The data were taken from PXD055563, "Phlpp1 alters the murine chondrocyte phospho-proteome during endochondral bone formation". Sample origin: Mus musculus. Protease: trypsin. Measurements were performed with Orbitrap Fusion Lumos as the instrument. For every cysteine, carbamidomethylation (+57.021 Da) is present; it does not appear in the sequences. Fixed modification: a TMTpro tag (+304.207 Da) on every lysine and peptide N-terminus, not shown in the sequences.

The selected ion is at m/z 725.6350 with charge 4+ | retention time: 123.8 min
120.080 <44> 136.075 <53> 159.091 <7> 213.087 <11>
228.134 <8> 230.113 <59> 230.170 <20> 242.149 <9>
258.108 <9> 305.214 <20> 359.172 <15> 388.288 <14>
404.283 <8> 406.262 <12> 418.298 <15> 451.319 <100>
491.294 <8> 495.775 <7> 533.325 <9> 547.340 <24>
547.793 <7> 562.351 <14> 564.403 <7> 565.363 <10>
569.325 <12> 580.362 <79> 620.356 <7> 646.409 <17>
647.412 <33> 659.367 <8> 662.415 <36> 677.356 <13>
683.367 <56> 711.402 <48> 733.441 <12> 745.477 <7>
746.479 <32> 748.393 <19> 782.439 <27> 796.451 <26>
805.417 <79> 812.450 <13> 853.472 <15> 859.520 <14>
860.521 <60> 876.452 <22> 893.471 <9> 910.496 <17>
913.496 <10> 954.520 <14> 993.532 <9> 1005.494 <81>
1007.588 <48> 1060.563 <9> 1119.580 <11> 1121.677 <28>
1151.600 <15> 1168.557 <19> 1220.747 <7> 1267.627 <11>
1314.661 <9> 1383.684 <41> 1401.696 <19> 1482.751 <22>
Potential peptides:
  TYNLGTGTGYSVLQMVQAMEK	99%
PTMs: only the fixed ones | Calculated mass: 2898.5116 Da | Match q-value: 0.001 | Taxon: Mus musculus
Fragment assignments:
120.080 <44>[none] 136.075 <53>[Y immonium] 159.091 <7>[none] 213.087 <11>[none]
228.134 <8>[none] 230.113 <59>[none] 230.170 <20>[none] 242.149 <9>[none]
258.108 <9>[none] 305.214 <20>[cleaved tag] 359.172 <15>[internal-QMV] 388.288 <14>[none]
404.283 <8>[none] 406.262 <12>[b1] 418.298 <15>[none] 451.319 <100>[y1]
491.294 <8>[none] 495.775 <7>[none] 533.325 <9>[none] 547.340 <24>[none]
547.793 <7>[none] 562.351 <14>[y2-18] 564.403 <7>[none] 565.363 <10>[none]
569.325 <12>[b2] 580.362 <79>[y2] 620.356 <7>[none] 646.409 <17>[none]
647.412 <33>[none] 659.367 <8>[none] 662.415 <36>[none] 677.356 <13>[none]
683.367 <56>[b3] 711.402 <48>[y3] 733.441 <12>[none] 745.477 <7>[none]
746.479 <32>[none] 748.393 <19>[none] 782.439 <27>[y4] 796.451 <26>[b4]
805.417 <79>[none] 812.450 <13>[none] 853.472 <15>[b5] 859.520 <14>[none]
860.521 <60>[none] 876.452 <22>[none] 893.471 <9>[y5-17] 910.496 <17>[y5]
913.496 <10>[none] 954.520 <14>[b6] 993.532 <9>[b7-18] 1005.494 <81>[none]
1007.588 <48>[none] 1060.563 <9>[none] 1119.580 <11>[none] 1121.677 <28>[none]
1151.600 <15>[b9-18] 1168.557 <19>[none] 1220.747 <7>[none] 1267.627 <11>[none]
1314.661 <9>[b10-18] 1383.684 <41>[none] 1401.696 <19>[b11-18] 1482.751 <22>[none]